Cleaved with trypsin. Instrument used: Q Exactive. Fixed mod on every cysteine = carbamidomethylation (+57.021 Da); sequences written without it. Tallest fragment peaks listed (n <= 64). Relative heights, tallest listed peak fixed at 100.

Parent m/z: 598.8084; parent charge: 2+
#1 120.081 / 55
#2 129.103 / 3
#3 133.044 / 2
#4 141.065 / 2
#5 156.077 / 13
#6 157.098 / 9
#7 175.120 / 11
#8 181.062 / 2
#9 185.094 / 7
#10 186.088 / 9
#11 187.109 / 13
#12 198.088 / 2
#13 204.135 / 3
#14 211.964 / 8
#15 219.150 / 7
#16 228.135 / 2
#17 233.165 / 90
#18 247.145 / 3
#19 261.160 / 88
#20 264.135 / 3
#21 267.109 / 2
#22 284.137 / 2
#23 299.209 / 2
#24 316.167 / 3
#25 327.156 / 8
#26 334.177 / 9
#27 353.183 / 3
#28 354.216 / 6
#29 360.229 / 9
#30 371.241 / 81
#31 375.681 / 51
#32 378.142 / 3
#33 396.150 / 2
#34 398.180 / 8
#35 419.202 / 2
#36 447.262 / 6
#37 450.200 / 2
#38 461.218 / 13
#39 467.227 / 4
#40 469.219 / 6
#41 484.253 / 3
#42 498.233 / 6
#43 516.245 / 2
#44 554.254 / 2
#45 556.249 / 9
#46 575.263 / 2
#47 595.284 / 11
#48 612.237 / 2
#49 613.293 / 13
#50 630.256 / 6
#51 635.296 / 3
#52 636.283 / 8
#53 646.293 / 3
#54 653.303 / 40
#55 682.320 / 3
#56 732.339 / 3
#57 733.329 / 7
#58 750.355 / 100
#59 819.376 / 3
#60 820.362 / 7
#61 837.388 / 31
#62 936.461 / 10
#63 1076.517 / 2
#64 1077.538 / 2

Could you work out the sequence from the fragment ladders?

In neutral form, the 2+ precursor at m/z 598.8084 has a mass of 1195.602 Da.

y series | from C-terminus | start H2O + H+ (19.018):
y1 156.077: +137.059 = H
y2 284.137: +128.060 = Q
y3 398.180: +114.043 = N
y4 469.219: +71.039 = A
y5 556.249: +87.030 = S
y6 653.303: +97.054 = P
y7 750.355: +97.052 = P
y8 837.388: +87.033 = S
y9 936.461: +99.073 = V
MH+ exceeds the last y ion by 260.15, corresponding to maybe F + L/I; order not shown

b series (read from the N-terminus; start 1.007, a proton):
b2 261.160: +260.153 = maybe F + L/I; order not shown
b3 360.229: +99.069 = V
b4 447.262: +87.033 = S

Reading, N- to C-terminus: (260.153 Da)VSPPSANQH (unresolved stretches are given as masses).

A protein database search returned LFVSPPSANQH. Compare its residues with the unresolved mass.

260.153 Da is LF, whose residues add up to 260.152.
The whole peptide comes to 1195.599 Da, against 1195.602 measured.

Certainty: almost certain
Matched peaks: 120.08 immonium F, 156.08 y1, 157.10 int(SP-CO), 185.09 int(SP), 186.09 int(AN), 187.11 int(VS), 219.15 int(FV-CO), 233.17 a2, 247.15 int(FV), 261.16 b2, 267.11 y2-NH3, 284.14 y2, 316.17 int(FVS-H2O), 327.16 y6++, 334.18 int(FVS), 353.18 int(PPSA), 360.23 b3, 375.68 y7++, 398.18 y3, 419.20 y8++, 447.26 b4, 467.23 int(PPSAN), 469.22 y4, 498.23 int(PSANQ), 556.25 y5, 595.28 int(PPSANQ), 635.30 y6-H2O, 653.30 y6, 732.34 y7-H2O, 733.33 y7-NH3, 750.36 y7, 819.38 y8-H2O, 820.36 y8-NH3, 837.39 y8, 936.46 y9